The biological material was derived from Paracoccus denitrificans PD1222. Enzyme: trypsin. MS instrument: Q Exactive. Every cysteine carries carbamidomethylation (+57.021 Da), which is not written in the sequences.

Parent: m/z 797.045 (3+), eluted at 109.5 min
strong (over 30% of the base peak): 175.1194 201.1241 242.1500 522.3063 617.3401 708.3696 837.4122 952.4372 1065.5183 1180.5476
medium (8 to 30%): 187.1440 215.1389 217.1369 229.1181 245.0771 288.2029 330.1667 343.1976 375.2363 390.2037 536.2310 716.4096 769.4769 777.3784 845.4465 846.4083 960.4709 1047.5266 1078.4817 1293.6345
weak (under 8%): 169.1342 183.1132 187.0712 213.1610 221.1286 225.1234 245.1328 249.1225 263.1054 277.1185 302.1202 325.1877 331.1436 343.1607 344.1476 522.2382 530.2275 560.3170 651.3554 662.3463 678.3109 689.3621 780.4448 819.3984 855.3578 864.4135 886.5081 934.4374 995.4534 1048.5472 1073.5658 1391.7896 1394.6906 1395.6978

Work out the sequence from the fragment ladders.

Precursor neutral mass is 2388.113 Da (m/z 797.045, charge state 3+).

From a start of water plus a proton (19.018), the y ions read from the C-terminal end:
y1 175.1194: +156.1016 = R
y2 288.2029: +113.0835 = L/I
y3 375.2363: +87.0334 = S
y4 522.3063: +147.0700 = F
y5 651.3554: +129.0491 = E
y6 708.3696: +57.0142 = G
y7 837.4122: +129.0426 = E
y8 952.4372: +115.0250 = D
y9 1065.5183: +113.0811 = L/I
y10 1180.5476: +115.0293 = D
y11 1293.6345: +113.0869 = L/I
y12 1394.6906: +101.0561 = T
From the last y ion to the whole peptide (MH+): 994.43 = a stretch that the mass alone does not identify

b series, reading in from the N-terminus, initial value a proton (1.007):
b2 242.1500: +241.1427 = possibly L/I + Q (order not shown)
b3 343.1976: +101.0476 = T
b ion 662.3463: +319.1487 = possibly R + Y (order not shown)
b ion 777.3784: +115.0321 = D
b ion 864.4135: +87.0351 = S
b ion 995.4534: +131.0399 = M

The steps fix {241.1427}T{319.1487}DSMTLDLDEGEFSLR, where a mass stands for residues that they leave open. Mass does not tell L from I, so L stands for either.

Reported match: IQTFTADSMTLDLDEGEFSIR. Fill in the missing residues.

241.1427 Da is IQ, whose residues add up to 241.143.
319.1487 Da is FTA, whose residues add up to 319.153.
Peptide mass: 2388.116 Da (calculated).

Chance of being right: 99%
Assignments: 175.1194 y(1), 183.1132 int(SI-18), 187.0712 int(AD), 187.1440 int(TL-28), 201.1241 int(SI), 215.1389 int(TL), 221.1286 int(TF-28), 225.1234 b(2)-17, 242.1500 b(2), 245.0771 int(DE), 249.1225 int(TF), 277.1185 int(EF), 288.2029 y(2), 325.1877 b(3)-18, 330.1667 int(TLD), 343.1976 b(3), 344.1476 int(DLD), 375.2363 y(3), 522.3063 y(4), 651.3554 y(5), 662.3463 b(6), 708.3696 y(6), 777.3784 b(7), 819.3984 y(7)-18, 837.4122 y(7), 846.4083 b(8)-18, 864.4135 b(8), 934.4374 y(8)-18, 952.4372 y(8), 995.4534 b(9), 1047.5266 y(9)-18, 1065.5183 y(9), 1078.4817 b(10)-18, 1180.5476 y(10), 1293.6345 y(11), 1394.6906 y(12), 1395.6978 y(12) isotope
Likely interfering peptide: IDNLVQVGHNCVVGEDCLLCGLVGVAGSAR, 4+, precursor 796.15. Ions: 229.1181 b(2), 343.1607 b(3), 560.3170 y(6), 617.3401 y(7), 716.4096 y(8), 886.5081 y(10)